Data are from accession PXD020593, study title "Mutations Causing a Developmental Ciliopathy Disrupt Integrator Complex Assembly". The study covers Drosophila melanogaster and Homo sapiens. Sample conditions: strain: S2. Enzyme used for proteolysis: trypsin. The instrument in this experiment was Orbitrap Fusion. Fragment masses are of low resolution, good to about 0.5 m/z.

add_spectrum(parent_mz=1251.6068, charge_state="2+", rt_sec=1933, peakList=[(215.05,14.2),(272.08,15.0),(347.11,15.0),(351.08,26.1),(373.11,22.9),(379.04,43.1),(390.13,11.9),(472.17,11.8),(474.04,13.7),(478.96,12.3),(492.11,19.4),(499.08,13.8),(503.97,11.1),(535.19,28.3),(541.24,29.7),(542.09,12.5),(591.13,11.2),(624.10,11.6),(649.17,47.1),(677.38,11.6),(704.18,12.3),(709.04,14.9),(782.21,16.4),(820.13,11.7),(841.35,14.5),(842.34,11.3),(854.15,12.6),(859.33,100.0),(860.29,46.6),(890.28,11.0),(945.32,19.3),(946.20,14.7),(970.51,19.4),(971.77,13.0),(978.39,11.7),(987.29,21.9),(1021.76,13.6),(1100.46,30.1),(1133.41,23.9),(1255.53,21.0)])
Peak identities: 347.11 [y(3)], 535.19 [y(5)], 649.17 [y(6)], 859.33 [y(8)], 987.29 [y(9)], 1100.46 [y(10)], 379.04 [b(4)], 492.11 [b(5)], 841.35 [y(8)-18], 474.04 [b(5)-18], 704.18 [b(7)-18], 890.28 [b(9)-18], 351.08 [a(4)], 860.29 [y(8) 13C]
Possible identities:
- SSGFITEGEYEAMLQPLNSTSIK, probability 90%
Chemical formula: C109H172N26O39S
Monoisotopic mass: 2501.1996 Da
Precursor error: -0.2 ppm
Explained intensity: 52%
From protein: Polycomb protein Su(z)12 (Su(z)12, Q9NJG9)
Position in protein: 267-289
Order not fixed by the main ion series: S1-F4, T6-M13, P16-L17, S19-T20, S21-K23